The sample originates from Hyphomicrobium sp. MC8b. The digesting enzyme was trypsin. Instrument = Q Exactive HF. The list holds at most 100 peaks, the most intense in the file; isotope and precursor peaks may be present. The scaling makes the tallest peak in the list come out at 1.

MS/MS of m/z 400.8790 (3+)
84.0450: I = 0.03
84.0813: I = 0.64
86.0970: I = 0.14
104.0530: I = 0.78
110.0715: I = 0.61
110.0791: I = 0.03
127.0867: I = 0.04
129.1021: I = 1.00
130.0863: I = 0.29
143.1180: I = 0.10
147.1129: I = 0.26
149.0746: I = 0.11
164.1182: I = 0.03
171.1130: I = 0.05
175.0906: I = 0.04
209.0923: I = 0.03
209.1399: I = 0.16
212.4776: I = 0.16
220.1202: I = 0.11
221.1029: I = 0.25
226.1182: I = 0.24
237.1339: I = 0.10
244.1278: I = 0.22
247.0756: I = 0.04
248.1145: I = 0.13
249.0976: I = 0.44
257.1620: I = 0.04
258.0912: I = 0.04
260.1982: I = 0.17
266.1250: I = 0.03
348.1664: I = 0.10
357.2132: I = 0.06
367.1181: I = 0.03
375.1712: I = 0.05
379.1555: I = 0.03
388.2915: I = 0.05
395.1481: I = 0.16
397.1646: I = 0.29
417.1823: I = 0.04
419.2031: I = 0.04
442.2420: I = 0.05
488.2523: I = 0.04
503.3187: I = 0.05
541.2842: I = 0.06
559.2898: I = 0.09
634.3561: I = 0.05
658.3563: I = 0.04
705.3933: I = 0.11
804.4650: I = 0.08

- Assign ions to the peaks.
  84.0450 → Imm-Q-NH3
84.0813 → Imm-K-NH3
86.0970 → Imm-L/I
104.0530 → Imm-M
110.0715 → Imm-H
129.1021 → y1-H2O
130.0863 → y1-NH3
147.1129 → y1
260.1982 → y2
357.2132 → DKL internal
375.1712 → MDK internal
379.1555 → b3-H2O
388.2915 → y3
397.1646 → b3
417.1823 → VAMD internal
488.2523 → MDKL internal
503.3187 → y4
634.3561 → y5
705.3933 → y6
804.4650 → y7

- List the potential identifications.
  MQHVAMDKLK - confident

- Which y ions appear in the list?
  y1, y2, y3, y4, y5, y6 and y7.

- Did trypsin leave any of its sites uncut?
  Missed after K8; count 1.

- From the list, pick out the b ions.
  b3.